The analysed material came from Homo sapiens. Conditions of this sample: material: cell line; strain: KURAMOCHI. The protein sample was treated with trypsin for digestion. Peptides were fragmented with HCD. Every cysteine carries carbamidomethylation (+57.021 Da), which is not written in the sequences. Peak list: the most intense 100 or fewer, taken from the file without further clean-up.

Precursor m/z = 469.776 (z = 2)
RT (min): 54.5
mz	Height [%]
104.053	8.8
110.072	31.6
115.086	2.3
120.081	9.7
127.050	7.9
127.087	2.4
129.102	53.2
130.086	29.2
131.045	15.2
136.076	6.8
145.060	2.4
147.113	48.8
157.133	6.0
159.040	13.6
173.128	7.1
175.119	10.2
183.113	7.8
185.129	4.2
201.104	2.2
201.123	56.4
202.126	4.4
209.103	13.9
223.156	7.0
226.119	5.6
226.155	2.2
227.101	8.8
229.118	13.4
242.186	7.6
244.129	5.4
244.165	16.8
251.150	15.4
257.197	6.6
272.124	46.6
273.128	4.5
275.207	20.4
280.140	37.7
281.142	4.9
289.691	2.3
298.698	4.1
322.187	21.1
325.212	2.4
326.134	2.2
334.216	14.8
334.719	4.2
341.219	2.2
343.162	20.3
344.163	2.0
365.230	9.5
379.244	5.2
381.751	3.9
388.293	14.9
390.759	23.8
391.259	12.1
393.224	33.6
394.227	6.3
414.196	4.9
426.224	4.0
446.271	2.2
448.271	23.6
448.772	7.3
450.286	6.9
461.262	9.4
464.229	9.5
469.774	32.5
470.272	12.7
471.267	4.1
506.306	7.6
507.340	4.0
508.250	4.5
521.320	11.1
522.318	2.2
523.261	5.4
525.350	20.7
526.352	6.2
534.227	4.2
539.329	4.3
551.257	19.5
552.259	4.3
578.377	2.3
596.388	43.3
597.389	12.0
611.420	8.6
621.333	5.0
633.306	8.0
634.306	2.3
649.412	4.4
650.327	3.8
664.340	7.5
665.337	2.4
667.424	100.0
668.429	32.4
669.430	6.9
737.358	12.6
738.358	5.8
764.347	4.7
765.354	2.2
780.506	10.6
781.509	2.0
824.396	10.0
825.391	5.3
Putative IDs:
#1 [+43.0058]-DIAAHIKK (prob. 99%)
Source protein: Dynein light chain 1, cytoplasmic (DYNLL1, P63167)
Protein positions: 37-44
Observed mass: 937.537 Da
Stretches of unproven order: none
Labelled peaks: 147.113 y1 +K | 275.207 y2 +K | 388.293 y3 +I | 525.350 y4 +H | 596.388 y5 +A | 298.698 y5^2 | 667.424 y6 +A | 334.216 y6^2 | 780.506 y7 +I | 390.759 y7^2 | 159.040 b1 +[+43.0058]-D | 272.124 b2 +I | 343.162 b3 +A | 414.196 b4 +A | 551.257 b5 +H | 664.340 b6 +I | 129.102 y1-18 | 130.086 y1-17 | 257.197 y2-18 | 507.340 y4-18 | 131.045 a1 | 244.129 a2 | 523.261 a5 | 461.262 parent-17^2 | 469.774 parent^2 | 157.133 internal IA-28 | 185.129 internal IA | 209.103 internal AH | 223.156 internal HI-28 | 242.186 internal IK | 251.150 internal HI | 280.140 internal AAH | 322.187 internal AHI | 379.244 internal HIK | 393.224 internal IAAH | 110.072 immonium H | 273.128 b2 13C | 281.142 internal AAH 13C | 334.719 y6^2 13C | 344.163 b3 13C | 391.259 y7^2 13C | 394.227 internal IAAH 13C | 470.272 parent^2 13C | 526.352 y4 13C | 552.259 b5 13C | 597.389 y5 13C | 665.337 b6 13C | 668.429 y6 13C | 669.430 y6 13C2 | 781.509 y7 13C